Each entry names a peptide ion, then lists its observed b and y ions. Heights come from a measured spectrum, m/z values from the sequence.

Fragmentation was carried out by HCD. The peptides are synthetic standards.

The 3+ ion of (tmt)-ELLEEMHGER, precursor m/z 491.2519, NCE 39
1. 175.1190:370 [y(1)]
2. 249.6246:630 [y(4) 2+]
3. 304.1616:40 [y(2)]
4. 315.1448:110 [y(5) 2+]
5. 359.2128:590 [b(1)]
6. 361.1830:870 [y(3)]
7. 379.6661:20 [y(6) 2+]
8. 444.1874:20 [y(7) 2+]
9. 472.2969:1000 [b(2)]
10. 498.2419:740 [y(4)]
11. 585.3809:700 [b(3)]
12. 629.2824:300 [y(5)]
13. 714.4235:610 [b(4)]
14. 758.3250:200 [y(6)]
15. 843.4661:500 [b(5)]
16. 887.3676:120 [y(7)]
17. 974.5066:70 [b(6)]
18. 1000.4517:40 [y(8)]
19. 1113.5358:10 [y(9)]

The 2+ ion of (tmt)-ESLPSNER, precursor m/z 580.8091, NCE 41
1. 175.1190:1000 [y(1)]
2. 304.1616:50 [y(2)]
3. 359.2128:350 [b(1)]
4. 446.2448:670 [b(2)]
5. 559.3289:950 [b(3)]
6. 602.2892:430 [y(5)]
7. 715.3734:70 [y(6)]
8. 743.4137:170 [b(5)]
9. 802.4053:390 [y(7)]
10. 857.4566:170 [b(6)]
11. 986.4992:230 [b(7)]

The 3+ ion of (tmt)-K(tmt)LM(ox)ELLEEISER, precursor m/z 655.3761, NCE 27
1. 175.1190:1000 [y(1)]
2. 294.2177:91 [b(1) 2+]
3. 350.7597:273 [b(2) 2+]
4. 391.1936:91 [y(3)]
5. 424.2774:273 [b(3) 2+]
6. 488.7987:455 [b(4) 2+]
7. 504.2776:636 [y(4)]
8. 545.3408:455 [b(5) 2+]
9. 601.8828:545 [b(6) 2+]
10. 633.3203:273 [y(5)]
11. 666.4041:636 [b(7) 2+]
12. 730.9254:909 [b(8) 2+]
13. 762.3629:182 [y(6)]
14. 787.4674:273 [b(9) 2+]
15. 830.9834:182 [b(10) 2+]
16. 875.4469:182 [y(7)]
17. 895.5047:182 [b(11) 2+]
18. 988.5309:91 [y(8)]

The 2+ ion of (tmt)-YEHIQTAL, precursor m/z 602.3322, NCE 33
1. 132.1019:33 [y(1)]
2. 203.1390:66 [y(2)]
3. 304.1867:44 [y(3)]
4. 386.7132:275 [b(4) 2+]
5. 393.2336:33 [b(1)]
6. 432.2453:44 [y(4)]
7. 450.7425:1000 [b(5) 2+]
8. 501.2663:374 [b(6) 2+]
9. 522.2761:198 [b(2)]
10. 536.7849:187 [b(7) 2+]
11. 659.3350:670 [b(3)]
12. 772.4191:308 [b(4)]
13. 900.4777:55 [b(5)]

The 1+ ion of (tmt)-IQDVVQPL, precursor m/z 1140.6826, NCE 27
1. 132.1019:10 [y(1)]
2. 229.1547:40 [y(2)]
3. 343.2543:160 [b(1)]
4. 357.2133:20 [y(3)]
5. 471.3128:150 [b(2)]
6. 586.3398:560 [b(3)]
7. 685.4082:530 [b(4)]
8. 784.4766:680 [b(5)]
9. 798.4356:10 [y(7)]
10. 912.5352:1000 [b(6)]

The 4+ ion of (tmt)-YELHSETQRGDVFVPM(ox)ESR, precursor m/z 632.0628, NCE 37
1. 175.1190:127 [y(1)]
2. 262.1510:380 [y(2)]
3. 318.1445:430 [y(5) 2+]
4. 386.7132:215 [b(4) 2+]
5. 391.1936:101 [y(3)]
6. 393.2336:101 [b(1)]
7. 430.2292:114 [b(5) 2+]
8. 494.7505:38 [b(6) 2+]
9. 515.9213:747 [b(11) 3+]
10. 522.2761:747 [b(2)]
11. 538.2290:89 [y(4)]
12. 545.2744:25 [b(7) 2+]
13. 548.9442:253 [b(12) 3+]
14. 597.9670:152 [b(13) 3+]
15. 630.9897:51 [b(14) 3+]
16. 635.2817:494 [y(5)]
17. 635.3602:570 [b(3)]
18. 687.3542:51 [b(9) 2+]
19. 715.8649:13 [b(10) 2+]
20. 734.3502:38 [y(6)]
21. 769.3750:51 [y(13) 2+]
22. 772.4191:51 [b(4)]
23. 773.3784:1000 [b(11) 2+]
24. 822.9126:734 [b(12) 2+]
25. 833.8963:38 [y(14) 2+]
26. 877.4124:215 [y(15) 2+]
27. 896.4468:709 [b(13) 2+]
28. 945.9810:165 [b(14) 2+]
29. 980.4870:25 [y(8)]
30. 1089.5414:25 [b(7)]